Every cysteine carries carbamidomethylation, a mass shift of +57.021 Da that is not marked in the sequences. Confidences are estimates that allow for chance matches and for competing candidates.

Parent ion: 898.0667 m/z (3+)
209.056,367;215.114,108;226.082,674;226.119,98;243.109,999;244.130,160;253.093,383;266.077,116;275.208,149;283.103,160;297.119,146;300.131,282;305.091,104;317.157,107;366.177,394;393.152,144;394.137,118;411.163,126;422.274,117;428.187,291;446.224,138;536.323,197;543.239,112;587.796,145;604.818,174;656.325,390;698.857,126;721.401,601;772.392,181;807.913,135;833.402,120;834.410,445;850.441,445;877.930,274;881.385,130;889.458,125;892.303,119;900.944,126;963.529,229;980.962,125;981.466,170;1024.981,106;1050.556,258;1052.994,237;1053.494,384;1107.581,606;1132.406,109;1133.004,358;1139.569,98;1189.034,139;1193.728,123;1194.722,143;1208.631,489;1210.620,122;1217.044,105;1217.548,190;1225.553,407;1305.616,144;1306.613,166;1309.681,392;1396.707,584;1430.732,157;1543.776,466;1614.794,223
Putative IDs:
* NQGQCGSCWAFSTTGSLEGQNFKK (99%)
PTMs: only the fixed ones; Chemical formula: C113H170N34O39S2; Theoretical neutral mass: 2691.1806 Da; Bond coverage: 19 of 23; Species: Nematostella vectensis; Observed mass: 2691.178 Da
Ion assignments:
215.11 → a2
226.08 → b2-NH3
243.11 → b2
275.21 → y2
283.10 → b3-NH3
300.13 → b3
305.09 → int. CGS
411.16 → b4-NH3
422.27 → y3
428.19 → b4
536.32 → y4
604.82 → y11²⁺
698.86 → y13²⁺
721.40 → y6
772.39 → y14²⁺
807.91 → y15²⁺
850.44 → y7
892.30 → b8
900.94 → y16²⁺
963.53 → y8
980.96 → y17²⁺
981.47 → y17²⁺ 13C
1050.56 → y9
1052.99 → y19²⁺
1053.49 → y19²⁺ 13C
1107.58 → y10
1132.41 → b10-NH3
1133.00 → y20²⁺
1208.63 → y11
1217.04 → y22-NH3²⁺
1217.55 → y22-NH3²⁺ 13C
1225.55 → y22²⁺
1309.68 → y12
1396.71 → y13
1543.78 → y14
1614.79 → y15

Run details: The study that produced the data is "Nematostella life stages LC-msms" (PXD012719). The biological source of the sample is Nematostella vectensis. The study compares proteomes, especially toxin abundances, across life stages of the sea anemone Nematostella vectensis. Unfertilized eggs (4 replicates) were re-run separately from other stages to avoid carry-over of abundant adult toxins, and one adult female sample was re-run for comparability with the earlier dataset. Enzymatic digestion was performed using trypsin. Acquisition: HCD on Q Exactive.